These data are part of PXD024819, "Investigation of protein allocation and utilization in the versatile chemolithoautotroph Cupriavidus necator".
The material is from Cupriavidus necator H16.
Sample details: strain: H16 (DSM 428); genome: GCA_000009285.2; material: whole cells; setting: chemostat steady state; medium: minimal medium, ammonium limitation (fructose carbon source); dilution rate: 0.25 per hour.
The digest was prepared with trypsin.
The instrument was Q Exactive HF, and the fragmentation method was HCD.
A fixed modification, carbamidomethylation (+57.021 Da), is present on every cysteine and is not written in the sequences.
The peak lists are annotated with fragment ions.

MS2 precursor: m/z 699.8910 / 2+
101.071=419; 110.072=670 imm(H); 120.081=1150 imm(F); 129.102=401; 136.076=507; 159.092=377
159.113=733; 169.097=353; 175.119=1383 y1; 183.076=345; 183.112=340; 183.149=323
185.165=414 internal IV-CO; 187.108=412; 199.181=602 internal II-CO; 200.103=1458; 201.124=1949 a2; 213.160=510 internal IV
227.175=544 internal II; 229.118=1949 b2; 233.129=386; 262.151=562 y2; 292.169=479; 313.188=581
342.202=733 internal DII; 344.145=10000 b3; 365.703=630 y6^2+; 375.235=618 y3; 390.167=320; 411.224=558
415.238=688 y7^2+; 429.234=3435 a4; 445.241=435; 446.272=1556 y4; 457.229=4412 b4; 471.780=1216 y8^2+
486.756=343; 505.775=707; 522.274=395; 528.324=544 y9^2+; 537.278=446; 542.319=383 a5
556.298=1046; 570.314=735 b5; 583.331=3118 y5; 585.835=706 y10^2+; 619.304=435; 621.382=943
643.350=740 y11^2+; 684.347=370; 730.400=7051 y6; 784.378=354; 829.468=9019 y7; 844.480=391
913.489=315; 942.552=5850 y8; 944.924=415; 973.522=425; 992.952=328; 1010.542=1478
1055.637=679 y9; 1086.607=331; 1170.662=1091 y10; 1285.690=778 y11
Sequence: IDDIIVFHALSR (99%)
Chemical formula: C64H103N17O18 | Mass error: +0.5 ppm | Intensity explained: 79% | Backbone bonds with an ion: 11 of 11 | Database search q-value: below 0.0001 | Protein match: ATP-dependent Clp protease ATP-binding subunit (clpC2, Q0K1F3) | Protein's organism: Cupriavidus necator | Measured neutral mass: 1397.767 Da | Stretches of unproven order: none